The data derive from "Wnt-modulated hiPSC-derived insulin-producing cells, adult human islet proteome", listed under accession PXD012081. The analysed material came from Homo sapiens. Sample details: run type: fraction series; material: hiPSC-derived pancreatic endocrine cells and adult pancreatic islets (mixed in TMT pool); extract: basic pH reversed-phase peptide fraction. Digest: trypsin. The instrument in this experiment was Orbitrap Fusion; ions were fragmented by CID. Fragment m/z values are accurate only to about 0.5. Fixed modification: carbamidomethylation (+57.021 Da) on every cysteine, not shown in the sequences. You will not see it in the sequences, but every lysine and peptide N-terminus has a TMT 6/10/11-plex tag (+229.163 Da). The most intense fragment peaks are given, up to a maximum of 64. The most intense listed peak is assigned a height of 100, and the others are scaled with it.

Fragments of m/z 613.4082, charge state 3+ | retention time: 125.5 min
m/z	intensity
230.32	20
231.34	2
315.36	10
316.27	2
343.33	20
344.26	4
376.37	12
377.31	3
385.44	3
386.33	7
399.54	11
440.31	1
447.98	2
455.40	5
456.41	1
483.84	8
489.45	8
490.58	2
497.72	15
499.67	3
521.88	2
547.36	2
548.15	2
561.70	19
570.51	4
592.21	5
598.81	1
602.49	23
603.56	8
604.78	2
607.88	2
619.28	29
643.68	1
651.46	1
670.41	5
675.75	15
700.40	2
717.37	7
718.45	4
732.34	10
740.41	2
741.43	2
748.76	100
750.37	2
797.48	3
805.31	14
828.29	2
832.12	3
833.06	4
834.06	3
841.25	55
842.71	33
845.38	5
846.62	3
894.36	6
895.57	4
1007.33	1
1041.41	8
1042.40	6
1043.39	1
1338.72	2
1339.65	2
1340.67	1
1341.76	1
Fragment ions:
y1+ 376.37
y2+ 489.45
y3+ 602.49
y4+ 717.37
y5+ 845.38
y7+ 1041.41
y9++ 748.76
b1+ 343.33
b3+ 797.48
b3++ 399.54
b4++ 447.98
b5++ 497.72
b6++ 561.70
b7++ 619.28
b8++ 675.75
b9++ 732.34
a1+ 315.36
y1+ isotope 377.31
y2+ isotope 490.58
y3+ isotope 603.56
y4+ isotope 718.45
y7+ isotope 1042.40
Possible sequences:
#1 LPKPVQDLIK - 99%
Mods: only the fixed ones
Theoretical neutral mass: 1837.2009 Da
Precursor mass error: +1.0 ppm
Cleavages seen: 8 of 9
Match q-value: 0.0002
Residues whose order the peaks leave open: P2-K3